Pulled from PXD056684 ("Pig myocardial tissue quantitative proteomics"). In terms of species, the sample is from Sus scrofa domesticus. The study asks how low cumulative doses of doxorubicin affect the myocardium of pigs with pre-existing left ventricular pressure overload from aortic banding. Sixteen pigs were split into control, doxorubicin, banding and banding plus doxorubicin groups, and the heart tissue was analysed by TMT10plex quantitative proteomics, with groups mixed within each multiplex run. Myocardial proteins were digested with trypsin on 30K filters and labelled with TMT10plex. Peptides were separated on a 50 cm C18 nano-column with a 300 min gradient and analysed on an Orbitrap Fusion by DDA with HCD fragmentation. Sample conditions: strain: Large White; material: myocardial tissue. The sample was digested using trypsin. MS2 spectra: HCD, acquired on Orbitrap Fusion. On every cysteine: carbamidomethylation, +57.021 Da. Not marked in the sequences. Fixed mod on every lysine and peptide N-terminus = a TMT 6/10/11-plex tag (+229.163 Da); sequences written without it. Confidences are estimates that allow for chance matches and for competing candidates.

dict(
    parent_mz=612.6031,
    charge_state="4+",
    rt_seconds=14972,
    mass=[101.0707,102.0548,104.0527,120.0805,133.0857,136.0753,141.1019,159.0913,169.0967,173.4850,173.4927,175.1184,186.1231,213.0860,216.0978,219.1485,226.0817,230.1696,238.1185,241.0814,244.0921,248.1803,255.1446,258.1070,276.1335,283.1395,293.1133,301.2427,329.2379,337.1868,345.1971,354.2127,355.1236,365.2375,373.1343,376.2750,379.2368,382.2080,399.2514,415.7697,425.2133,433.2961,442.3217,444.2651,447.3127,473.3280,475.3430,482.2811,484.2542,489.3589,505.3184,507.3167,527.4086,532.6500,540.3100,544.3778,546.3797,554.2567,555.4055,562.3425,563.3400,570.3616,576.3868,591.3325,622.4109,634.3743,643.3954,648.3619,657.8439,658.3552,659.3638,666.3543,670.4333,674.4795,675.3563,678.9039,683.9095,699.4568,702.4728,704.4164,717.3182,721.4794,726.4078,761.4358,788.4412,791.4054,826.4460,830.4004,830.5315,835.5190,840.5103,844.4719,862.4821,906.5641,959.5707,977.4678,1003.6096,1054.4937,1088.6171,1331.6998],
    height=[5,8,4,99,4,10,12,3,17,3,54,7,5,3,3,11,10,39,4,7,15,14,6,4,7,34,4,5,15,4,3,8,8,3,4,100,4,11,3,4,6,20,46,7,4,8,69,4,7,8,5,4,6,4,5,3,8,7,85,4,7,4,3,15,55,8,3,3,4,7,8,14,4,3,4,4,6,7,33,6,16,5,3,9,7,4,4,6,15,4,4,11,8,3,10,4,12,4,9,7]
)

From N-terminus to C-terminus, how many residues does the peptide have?
17 residues in total.

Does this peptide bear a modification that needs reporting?
Modifications to report: none.

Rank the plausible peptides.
{"VLIFQEENEIPANVFVK": "high"}

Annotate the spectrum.
101.0707 (imm. Q); 102.0548 (imm. E); 120.0805 (imm. F); 141.1019 (PA-CO internal); 169.0967 (PA internal); 216.0978 (EN-CO internal); 226.0817 (EN-H2O internal); 230.1696 (cleaved tag); 244.0921 (EN internal); 258.1070 (QE internal); 276.1335 (FQ internal); 283.1395 (PAN internal); 301.2427 (a1); 329.2379 (b1); 355.1236 (EEN-H2O internal); 373.1343 (EEN internal); 376.2750 (y1); 382.2080 (PANV internal); 442.3217 (b2); 475.3430 (y2); 527.4086 (a3); 555.4055 (b3); 622.4109 (y3); 674.4795 (a4); 702.4728 (b4); 721.4794 (y4); 830.5315 (b5); 835.5190 (y5); 906.5641 (y6); 959.5707 (b6); 1003.6096 (y7); 1088.6171 (b7); 1331.6998 (b9)

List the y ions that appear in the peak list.
y1, y2, y3, y4, y5, y6 and y7.